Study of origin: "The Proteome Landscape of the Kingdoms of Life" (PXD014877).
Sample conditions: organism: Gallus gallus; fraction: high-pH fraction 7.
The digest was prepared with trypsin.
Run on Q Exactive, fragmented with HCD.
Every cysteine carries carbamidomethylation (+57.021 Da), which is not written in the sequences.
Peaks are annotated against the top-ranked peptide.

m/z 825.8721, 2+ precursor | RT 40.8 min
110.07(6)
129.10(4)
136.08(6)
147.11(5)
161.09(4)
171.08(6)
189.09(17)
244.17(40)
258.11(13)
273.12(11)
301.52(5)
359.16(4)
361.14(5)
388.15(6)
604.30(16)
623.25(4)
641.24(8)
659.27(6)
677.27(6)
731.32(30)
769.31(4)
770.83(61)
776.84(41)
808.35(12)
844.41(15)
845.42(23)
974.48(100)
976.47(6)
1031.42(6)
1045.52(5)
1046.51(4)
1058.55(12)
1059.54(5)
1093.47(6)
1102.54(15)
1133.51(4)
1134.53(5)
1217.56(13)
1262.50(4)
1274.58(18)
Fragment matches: 129.10: y1-H2O, 147.11: y1, 161.09: a2, 171.08: b2-H2O, 189.09: b2, 244.17: y2, 258.11: b3-H2O, 359.16: b4-H2O, 361.14: internal STGD, 604.30: y6, 659.27: b8-H2O, 677.27: b8, 974.48: y10, 1045.52: y11, 1102.54: y12, 1217.56: y13, 1274.58: y14
Likeliest peptide: TSSTGDGAPSSVSASDPK
Confidence in the match: 0.90
Lower-ranked matches: n/a
Chemical formula: C65H107N19O31; Error: -5.1 ppm; Matched intensity: 49%; Bonds covered: 9 of 17; Precursor neutral mass: 1649.730 Da; Residues the ladder does not order: T1-S2, S3-T4, P9-V12, S13-D16